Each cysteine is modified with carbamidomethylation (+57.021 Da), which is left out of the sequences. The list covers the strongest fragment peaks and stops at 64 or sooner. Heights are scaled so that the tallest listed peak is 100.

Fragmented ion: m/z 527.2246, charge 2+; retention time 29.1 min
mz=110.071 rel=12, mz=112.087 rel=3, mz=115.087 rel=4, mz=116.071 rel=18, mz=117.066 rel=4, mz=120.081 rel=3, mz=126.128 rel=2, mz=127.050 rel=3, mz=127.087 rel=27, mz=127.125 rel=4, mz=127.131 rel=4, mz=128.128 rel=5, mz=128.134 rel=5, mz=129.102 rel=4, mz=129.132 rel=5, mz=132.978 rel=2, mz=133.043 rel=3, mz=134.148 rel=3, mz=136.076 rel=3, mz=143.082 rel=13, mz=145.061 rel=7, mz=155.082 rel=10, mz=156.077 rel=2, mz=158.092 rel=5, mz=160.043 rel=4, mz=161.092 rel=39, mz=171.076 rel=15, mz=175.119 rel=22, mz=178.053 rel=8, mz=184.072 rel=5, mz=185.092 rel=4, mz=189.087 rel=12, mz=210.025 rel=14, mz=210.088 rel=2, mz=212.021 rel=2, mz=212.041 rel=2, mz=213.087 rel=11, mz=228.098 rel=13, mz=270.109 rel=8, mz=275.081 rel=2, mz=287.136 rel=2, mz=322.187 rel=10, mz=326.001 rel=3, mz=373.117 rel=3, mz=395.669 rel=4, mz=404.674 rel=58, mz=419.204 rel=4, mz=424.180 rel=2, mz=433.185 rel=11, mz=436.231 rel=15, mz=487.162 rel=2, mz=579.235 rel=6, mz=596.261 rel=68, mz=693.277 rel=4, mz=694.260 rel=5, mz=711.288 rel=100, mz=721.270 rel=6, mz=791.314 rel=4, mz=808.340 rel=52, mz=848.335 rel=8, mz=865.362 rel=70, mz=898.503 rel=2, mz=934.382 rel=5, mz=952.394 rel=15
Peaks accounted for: 175.119 y1 +R; 322.187 y2 +F; 436.231 y3 +N; 596.261 y4 +C; 711.288 y5 +D; 808.340 y6 +P; 404.674 y6^2+; 865.362 y7 +G; 433.185 y7^2+; 952.394 y8 +S; 189.087 b2 +TS; 158.092 y1-NH3; 419.204 y3-NH3; 579.235 y4-NH3; 693.277 y5-H2O; 694.260 y5-NH3; 791.314 y6-NH3; 395.669 y6-H2O^2+; 848.335 y7-NH3; 424.180 y7-H2O^2+; 934.382 y8-H2O; 171.076 b2-H2O; 228.098 b3-H2O; 161.092 a2; 117.066 internal SG-CO; 127.050 internal SG-H2O; 127.087 internal GP-CO; 145.061 internal SG; 155.082 internal GP; 185.092 internal PD-CO; 213.087 internal PD; 270.109 internal GPD; 275.081 internal CN; 373.117 internal PDC; 487.162 internal PDCN; 112.087 immonium R-NH3; 120.081 immonium F; 133.043 immonium C(cam)
Call: TSGPDCNFR - 0.99
Elemental formula: C42H64N14O16S
Calculated mass: 1052.4345 Da
Intensity explained: 82%
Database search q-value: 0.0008
Protein: Titin (Ttn, A2ASS6)
Organism: Mus musculus
Neutral mass: 1052.435 Da

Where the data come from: Species listed for the study: Acyrthosiphon pisum and Mus musculus. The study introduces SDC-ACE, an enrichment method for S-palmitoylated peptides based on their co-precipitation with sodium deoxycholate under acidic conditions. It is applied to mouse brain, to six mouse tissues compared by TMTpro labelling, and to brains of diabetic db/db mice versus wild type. Digestion of the proteins employed trypsin. Fragmentation technique: HCD.